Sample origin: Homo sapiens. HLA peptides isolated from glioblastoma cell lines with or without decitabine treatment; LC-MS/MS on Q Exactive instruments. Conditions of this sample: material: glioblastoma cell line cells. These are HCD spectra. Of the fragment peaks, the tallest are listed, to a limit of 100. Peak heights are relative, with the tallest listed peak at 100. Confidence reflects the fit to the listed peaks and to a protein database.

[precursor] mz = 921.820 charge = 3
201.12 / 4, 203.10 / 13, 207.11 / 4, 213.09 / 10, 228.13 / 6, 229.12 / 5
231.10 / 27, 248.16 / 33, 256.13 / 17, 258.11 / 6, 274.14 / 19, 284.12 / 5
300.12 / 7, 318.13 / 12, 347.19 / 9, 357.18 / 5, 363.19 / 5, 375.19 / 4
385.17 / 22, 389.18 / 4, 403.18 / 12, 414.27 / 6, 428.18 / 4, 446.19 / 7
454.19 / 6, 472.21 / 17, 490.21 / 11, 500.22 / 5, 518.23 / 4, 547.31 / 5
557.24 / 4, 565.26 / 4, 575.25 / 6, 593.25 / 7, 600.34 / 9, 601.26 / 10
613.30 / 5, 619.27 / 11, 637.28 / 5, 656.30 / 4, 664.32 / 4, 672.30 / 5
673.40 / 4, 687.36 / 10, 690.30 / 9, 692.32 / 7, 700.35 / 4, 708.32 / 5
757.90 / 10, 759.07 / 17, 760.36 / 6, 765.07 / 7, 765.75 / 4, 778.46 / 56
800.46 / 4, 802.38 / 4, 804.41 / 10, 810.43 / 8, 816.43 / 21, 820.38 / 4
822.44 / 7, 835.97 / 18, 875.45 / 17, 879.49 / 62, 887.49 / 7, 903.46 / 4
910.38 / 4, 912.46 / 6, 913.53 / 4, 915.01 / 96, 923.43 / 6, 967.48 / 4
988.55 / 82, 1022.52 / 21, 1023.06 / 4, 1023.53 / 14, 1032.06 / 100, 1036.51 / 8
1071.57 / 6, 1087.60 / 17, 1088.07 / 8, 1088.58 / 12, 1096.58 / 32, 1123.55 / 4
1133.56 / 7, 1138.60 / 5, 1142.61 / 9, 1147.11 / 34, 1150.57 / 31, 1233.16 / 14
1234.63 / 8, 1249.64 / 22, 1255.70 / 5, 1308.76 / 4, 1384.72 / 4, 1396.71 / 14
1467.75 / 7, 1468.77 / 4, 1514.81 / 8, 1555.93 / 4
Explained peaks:
m/z 248.16: y2 +TK
m/z 363.19: y3 +D
m/z 547.31: y5 +AL
m/z 913.53: y9
m/z 673.40: y12^2+ +LYR
m/z 1555.93: y14 +PI
m/z 778.46: y14^2+
m/z 835.97: y15^2+ +D
m/z 879.49: y16^2+ +S
m/z 915.01: y17^2+ +A
m/z 988.55: y18^2+ +F
m/z 1032.06: y19^2+ +S
m/z 1096.58: y20^2+ +E
m/z 1147.11: y21^2+ +T
m/z 1233.16: y23^2+ +TA
m/z 822.44: y23^3+
m/z 1023.06: y19-H2O^2+
m/z 1088.07: y20-NH3^2+
m/z 1138.60: y21-NH3^2+
m/z 1249.64: b23-H2O^2+
m/z 201.12: int LD-CO
m/z 203.10: int TE-CO
m/z 213.09: int DP
m/z 229.12: int LD
m/z 231.10: int TE
m/z 256.13: int TAT-H2O
m/z 274.14: int TAT
m/z 300.12: int SDP
m/z 318.13: int TES
m/z 403.18: int TATE
m/z 1088.58: y20-NH3^2+ isotope
Call: [Carbamyl]-VRTATESFASDPILYRPVAVALDTK
Confidence in the match: 90%
Could also be: -
Calculated mass: 2762.4603 Da
Matched intensity: 57%
Neutral mass: 2762.438 Da